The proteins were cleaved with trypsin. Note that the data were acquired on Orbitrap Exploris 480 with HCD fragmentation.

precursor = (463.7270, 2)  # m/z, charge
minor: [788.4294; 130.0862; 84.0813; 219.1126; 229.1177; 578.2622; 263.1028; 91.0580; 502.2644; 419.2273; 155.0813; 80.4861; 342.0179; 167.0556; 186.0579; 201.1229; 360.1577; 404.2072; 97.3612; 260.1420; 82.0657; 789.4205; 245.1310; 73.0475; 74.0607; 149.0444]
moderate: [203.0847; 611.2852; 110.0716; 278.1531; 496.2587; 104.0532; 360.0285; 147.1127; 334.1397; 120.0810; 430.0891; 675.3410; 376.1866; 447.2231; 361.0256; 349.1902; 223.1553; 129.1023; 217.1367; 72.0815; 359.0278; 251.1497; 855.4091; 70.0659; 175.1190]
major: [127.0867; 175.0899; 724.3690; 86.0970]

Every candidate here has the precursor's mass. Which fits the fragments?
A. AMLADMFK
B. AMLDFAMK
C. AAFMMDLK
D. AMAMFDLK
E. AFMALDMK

Candidate B, AMLDFAMK.

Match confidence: confident, 99%
Fragment annotation:
  84.0813 K-17 immonium
  86.0970 L/I immonium
  104.0532 M immonium
  120.0810 F immonium
  129.1023 y(1)-18
  130.0862 y(1)-17
  147.1127 y(1)
  175.0899 a(2)
  201.1229 int. LD-28
  203.0847 b(2)
  217.1367 int. ML-28
  219.1126 int. FA
  229.1177 int. LD
  245.1310 int. ML
  260.1420 y(2)-18
  263.1028 int. DF
  278.1531 y(2)
  334.1397 int. DFA
  349.1902 y(3)
  360.1577 int. MLD
  376.1866 int. LDF
  447.2231 int. LDFA
  496.2587 y(4)
  578.2622 b(5)
  611.2852 y(5)
  724.3690 y(6)
  855.4091 y(7)